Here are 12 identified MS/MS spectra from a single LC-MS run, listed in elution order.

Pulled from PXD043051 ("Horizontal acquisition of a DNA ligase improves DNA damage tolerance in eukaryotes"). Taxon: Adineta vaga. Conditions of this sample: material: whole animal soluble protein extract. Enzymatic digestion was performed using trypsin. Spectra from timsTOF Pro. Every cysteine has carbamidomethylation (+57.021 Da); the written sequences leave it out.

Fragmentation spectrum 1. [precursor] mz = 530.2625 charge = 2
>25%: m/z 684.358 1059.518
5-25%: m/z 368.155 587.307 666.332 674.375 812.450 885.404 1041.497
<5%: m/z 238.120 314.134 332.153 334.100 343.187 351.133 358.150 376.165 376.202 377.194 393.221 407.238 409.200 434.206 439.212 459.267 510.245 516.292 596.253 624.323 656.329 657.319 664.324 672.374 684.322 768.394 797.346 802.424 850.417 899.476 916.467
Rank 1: CSKPGHFAR
Match probability: 0.99
Other possibilities: -
Elemental formula: C45H70N16O12S
Monoisotopic mass: 1058.5080 Da
Measured neutral mass: 1058.510 Da
Annotated peaks:
| m/z | ion |
|---|---|
| 684.358 | y6 |
| 1059.518 | precursor |
| 812.450 | y7 |
| 587.307 | y5 |
| 885.404 | b8 |
| 376.165 | b3 |
| 510.245 | int PGHFA |
| 393.221 | y3 |
| 439.212 | int PGHF |
| 358.150 | b3-H2O |
| 797.346 | b7-NH3 |
| 376.202 | y3-NH3 |
| 434.206 | b8-H2O²⁺ |
| 899.476 | y8 |

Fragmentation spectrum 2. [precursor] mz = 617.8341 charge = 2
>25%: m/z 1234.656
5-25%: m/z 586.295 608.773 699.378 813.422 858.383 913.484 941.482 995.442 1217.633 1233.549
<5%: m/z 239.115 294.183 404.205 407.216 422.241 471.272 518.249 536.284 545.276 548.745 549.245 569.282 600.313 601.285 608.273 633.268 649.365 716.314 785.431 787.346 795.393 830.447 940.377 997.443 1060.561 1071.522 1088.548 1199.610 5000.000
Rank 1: RLSNDINQFK
Match probability: 0.99
Other possibilities: -
Elemental formula: C53H87N17O17
Monoisotopic mass: 1233.6466 Da
Measured neutral mass: 1233.654 Da
Annotated peaks:
| m/z | ion |
|---|---|
| 1234.656 | precursor |
| 586.295 | b5 |
| 699.378 | b6 |
| 941.482 | b8 |
| 813.422 | b7 |
| 913.484 | a8 |
| 1088.548 | b9 |
| 294.183 | y2 |
| 407.216 | b7²⁺ |
| 649.365 | y5 |
| 536.284 | y4 |
| 1060.561 | a9 |
| 1071.522 | b9-NH3 |
| 422.241 | y3 |
| 785.431 | a7 |
| 471.272 | b4 |

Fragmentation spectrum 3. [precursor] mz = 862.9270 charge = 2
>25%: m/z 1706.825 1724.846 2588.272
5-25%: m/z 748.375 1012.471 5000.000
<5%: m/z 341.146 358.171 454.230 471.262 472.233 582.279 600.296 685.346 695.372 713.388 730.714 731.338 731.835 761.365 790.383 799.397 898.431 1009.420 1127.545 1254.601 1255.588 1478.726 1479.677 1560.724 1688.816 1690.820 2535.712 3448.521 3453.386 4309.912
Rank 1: QTQIEINHEQDEIK
Match probability: 0.90
Other possibilities: -
Elemental formula: C72H117N21O28
Monoisotopic mass: 1723.8377 Da
Measured neutral mass: 1723.839 Da
Annotated peaks:
| m/z | ion |
|---|---|
| 1724.846 | precursor |
| 748.375 | y12²⁺ |
| 1012.471 | y8 |
| 761.365 | y6 |
| 582.279 | b5-H2O |
| 898.431 | y7 |
| 1478.726 | y12-NH3 |
| 713.388 | b6 |
| 1560.724 | b13-H2O |
| 471.262 | b4 |
| 341.146 | b3-NH3 |
| 358.171 | b3 |
| 790.383 | y13-NH3²⁺ |
| 600.296 | b5 |
| 695.372 | b6-H2O |
| 1254.601 | y10 |
| 454.230 | b4-NH3 |

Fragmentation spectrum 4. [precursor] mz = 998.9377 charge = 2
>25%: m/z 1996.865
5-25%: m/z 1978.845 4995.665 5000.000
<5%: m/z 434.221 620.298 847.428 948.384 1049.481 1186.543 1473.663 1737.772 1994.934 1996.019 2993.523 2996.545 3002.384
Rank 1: CVYTSAEHSDQVWCVR
Match probability: 0.90
Other possibilities: -
Elemental formula: C84H125N25O28S2
Monoisotopic mass: 1995.8567 Da
Measured neutral mass: 1995.861 Da
Annotated peaks:
| m/z | ion |
|---|---|
| 1996.865 | precursor |
| 1737.772 | y14 |
| 1186.543 | y9 |
| 1049.481 | y8 |
| 1473.663 | y12 |
| 434.221 | y3 |
| 620.298 | y4 |
| 948.384 | b8 |
| 847.428 | y6 |

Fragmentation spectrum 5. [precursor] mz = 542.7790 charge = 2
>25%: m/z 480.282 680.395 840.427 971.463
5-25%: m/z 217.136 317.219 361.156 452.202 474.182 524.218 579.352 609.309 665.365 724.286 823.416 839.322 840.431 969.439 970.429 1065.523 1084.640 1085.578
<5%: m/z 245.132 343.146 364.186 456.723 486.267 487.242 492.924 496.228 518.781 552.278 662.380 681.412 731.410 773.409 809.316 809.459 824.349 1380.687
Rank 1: LMCTVYLGK
Match probability: 0.99
Other possibilities: -
Elemental formula: C48H81N11O13S2
Monoisotopic mass: 1083.5457 Da
Measured neutral mass: 1083.543 Da
Annotated peaks:
| m/z | ion |
|---|---|
| 840.427 | y7 |
| 680.395 | y6 |
| 971.463 | y8 |
| 480.282 | y4 |
| 524.218 | int CTVY |
| 317.219 | y3 |
| 579.352 | y5 |
| 361.156 | int CTV |
| 217.136 | a2 |
| 364.186 | int TVY |
| 245.132 | b2 |
| 662.380 | y6-H2O |
| 343.146 | int CTV-H2O |

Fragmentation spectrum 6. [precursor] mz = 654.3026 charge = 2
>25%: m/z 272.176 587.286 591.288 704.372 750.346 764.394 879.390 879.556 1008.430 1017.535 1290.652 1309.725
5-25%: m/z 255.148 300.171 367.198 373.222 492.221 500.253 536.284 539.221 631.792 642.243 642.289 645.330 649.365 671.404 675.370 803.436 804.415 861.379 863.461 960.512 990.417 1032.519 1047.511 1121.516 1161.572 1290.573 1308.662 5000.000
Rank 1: WIEEYGYYGK
Match probability: 0.99
Other possibilities: -
Elemental formula: C64H82N12O18
Monoisotopic mass: 1306.5870 Da
Measured neutral mass: 1306.591 Da
Annotated peaks:
| m/z | ion |
|---|---|
| 1008.430 | y8 |
| 272.176 | a2 |
| 587.286 | y5 |
| 750.346 | y6 |
| 879.390 | y7 |
| 1121.516 | y9 |
| 990.417 | y8-H2O |
| 861.379 | y7-H2O |
| 300.171 | b2 |
| 367.198 | y3 |

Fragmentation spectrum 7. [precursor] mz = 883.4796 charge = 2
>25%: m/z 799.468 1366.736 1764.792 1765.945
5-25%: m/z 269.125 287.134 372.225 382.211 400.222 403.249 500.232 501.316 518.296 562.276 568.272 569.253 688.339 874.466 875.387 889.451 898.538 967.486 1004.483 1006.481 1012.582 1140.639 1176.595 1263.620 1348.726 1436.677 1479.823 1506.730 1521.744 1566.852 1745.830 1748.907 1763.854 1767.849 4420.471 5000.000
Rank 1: AQSLPEGANVPALGLSNK
Match probability: 0.90
Other possibilities: -
Elemental formula: C76H128N22O26
Monoisotopic mass: 1764.9370 Da
Measured neutral mass: 1764.945 Da
Annotated peaks:
| m/z | ion |
|---|---|
| 1366.736 | y14 |
| 1765.945 | precursor |
| 799.468 | y8 |
| 967.486 | b10 |
| 382.211 | b4-H2O |
| 1479.823 | y15 |
| 287.134 | b3 |
| 1140.639 | y12 |
| 518.296 | y5 |
| 568.272 | int PEGANV |
| 400.222 | b4 |
| 1012.582 | y10 |
| 874.466 | precursor-H2O²⁺ |
| 898.538 | y9 |
| 269.125 | b3-H2O |
| 372.225 | a4 |
| 1566.852 | y16 |
| 1348.726 | y14-H2O |

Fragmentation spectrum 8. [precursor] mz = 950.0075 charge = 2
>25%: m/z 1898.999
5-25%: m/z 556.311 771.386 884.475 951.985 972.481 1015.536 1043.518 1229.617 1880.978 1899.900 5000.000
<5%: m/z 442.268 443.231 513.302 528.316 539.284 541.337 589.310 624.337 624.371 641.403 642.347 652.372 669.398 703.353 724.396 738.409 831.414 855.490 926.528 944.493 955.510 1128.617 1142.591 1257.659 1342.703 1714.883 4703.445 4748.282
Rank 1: ALKEAEEIALQNEVWR
Match probability: 0.99
Other possibilities: -
Elemental formula: C84H135N23O27
Monoisotopic mass: 1897.9898 Da
Measured neutral mass: 1898.000 Da
Annotated peaks:
| m/z | ion |
|---|---|
| 1898.999 | precursor |
| 1015.536 | y8 |
| 771.386 | b7 |
| 884.475 | b8 |
| 1714.883 | y14 |
| 703.353 | y5 |
| 944.493 | y7 |
| 955.510 | b9 |
| 831.414 | y6 |
| 1257.659 | y10 |
| 1128.617 | y9 |
| 642.347 | b6 |
| 442.268 | b4 |
| 624.337 | b6-H2O |
| 513.302 | b5 |
| 589.310 | y4 |

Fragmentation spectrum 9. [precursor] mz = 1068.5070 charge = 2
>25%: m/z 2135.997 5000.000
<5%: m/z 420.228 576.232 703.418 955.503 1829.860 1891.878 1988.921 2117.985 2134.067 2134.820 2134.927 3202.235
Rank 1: FPTDDYEEALHDGIILCK
Match probability: 0.90
Other possibilities: -
Elemental formula: C95H142N22O32S
Monoisotopic mass: 2134.9881 Da
Measured neutral mass: 2134.999 Da
Annotated peaks:
| m/z | ion |
|---|---|
| 2135.997 | precursor |
| 1988.921 | y17 |
| 703.418 | y6 |
| 955.503 | y8 |
| 420.228 | y3 |
| 576.232 | b5 |
| 1829.860 | b16 |
| 1891.878 | y16 |

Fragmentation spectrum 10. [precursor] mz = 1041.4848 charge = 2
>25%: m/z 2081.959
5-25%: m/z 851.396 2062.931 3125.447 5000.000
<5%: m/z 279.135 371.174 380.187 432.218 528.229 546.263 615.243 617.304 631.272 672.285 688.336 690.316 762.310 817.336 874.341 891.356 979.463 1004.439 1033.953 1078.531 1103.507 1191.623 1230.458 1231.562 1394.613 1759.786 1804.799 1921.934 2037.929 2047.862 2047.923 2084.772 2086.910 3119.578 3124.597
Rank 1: CPLDEFELVQYAANNNGK
Match probability: 0.99
Other possibilities: -
Elemental formula: C90H136N24O31S
Monoisotopic mass: 2080.9524 Da
Measured neutral mass: 2080.955 Da
Annotated peaks:
| m/z | ion |
|---|---|
| 2081.959 | precursor |
| 851.396 | y8 |
| 891.356 | b7 |
| 1103.507 | b9 |
| 1004.439 | b8 |
| 979.463 | y9 |
| 617.304 | y6 |
| 688.336 | y7 |
| 1078.531 | y10 |
| 615.243 | b5 |
| 546.263 | y5 |
| 762.310 | b6 |
| 371.174 | b3 |
| 1231.562 | b10 |
| 1191.623 | y11 |
| 432.218 | y4 |
| 1394.613 | b11 |
| 1921.934 | y17 |

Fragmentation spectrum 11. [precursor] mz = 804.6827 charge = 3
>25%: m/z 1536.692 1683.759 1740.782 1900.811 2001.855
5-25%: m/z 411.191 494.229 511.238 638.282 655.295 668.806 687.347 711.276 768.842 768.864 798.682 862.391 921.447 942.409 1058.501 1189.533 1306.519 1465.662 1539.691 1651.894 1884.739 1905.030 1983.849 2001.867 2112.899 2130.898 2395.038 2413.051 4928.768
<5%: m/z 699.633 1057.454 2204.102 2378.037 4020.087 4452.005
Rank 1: (pyro)-QGLETCGFAEFMHSFHMLMR
Match probability: 0.99
Other possibilities: -
Elemental formula: C106H154N28O29S4
Monoisotopic mass: 2411.0319 Da
Measured neutral mass: 2411.026 Da
Annotated peaks:
| m/z | ion |
|---|---|
| 1900.811 | y15 |
| 1740.782 | y14 |
| 2001.855 | y16 |
| 1536.692 | y12 |
| 1683.759 | y13 |
| 1058.501 | y8 |
| 921.447 | y7 |
| 2112.899 | y17-H2O |
| 494.229 | b5-H2O |
| 2130.898 | y17 |
| 668.806 | y10²⁺ |
| 687.347 | y5 |
| 411.191 | b4 |
| 798.682 | precursor-H2O³⁺ |
| 768.842 | y12²⁺ |
| 1983.849 | y16-H2O |
| 1189.533 | y9 |
| 1465.662 | y11 |
| 862.391 | y14-NH3²⁺ |
| 942.409 | y15-NH3²⁺ |
| 711.276 | b7-H2O |
| 1057.454 | y17-NH3²⁺ |

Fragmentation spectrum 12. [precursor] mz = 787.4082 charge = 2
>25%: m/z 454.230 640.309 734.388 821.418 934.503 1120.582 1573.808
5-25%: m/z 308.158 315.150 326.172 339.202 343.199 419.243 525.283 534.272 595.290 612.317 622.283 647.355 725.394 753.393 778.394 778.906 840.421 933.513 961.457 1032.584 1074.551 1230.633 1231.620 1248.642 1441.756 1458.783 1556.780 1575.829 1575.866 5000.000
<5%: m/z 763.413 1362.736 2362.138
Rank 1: DPLQWISSLDLMR
Match probability: 0.99
Other possibilities: -
Elemental formula: C70H112N18O21S
Monoisotopic mass: 1572.7970 Da
Measured neutral mass: 1572.802 Da
Annotated peaks:
| m/z | ion |
|---|---|
| 821.418 | y7 |
| 1120.582 | y9 |
| 934.503 | y8 |
| 640.309 | b5 |
| 454.230 | b4 |
| 1573.808 | precursor |
| 734.388 | y6 |
| 1248.642 | y10 |
| 753.393 | b6 |
| 1230.633 | y10-H2O |
| 1458.783 | y12 |
| 326.172 | b3 |
| 778.394 | precursor-H2O²⁺ |
| 647.355 | y5 |
| 534.272 | y4 |
| 419.243 | y3 |
| 1441.756 | y12-NH3 |
| 339.202 | int PLQ |
| 840.421 | b7 |
| 612.317 | a5 |
| 725.394 | a6 |
| 1231.620 | y10-NH3 |
| 525.283 | int PLQW |
| 308.158 | b3-H2O |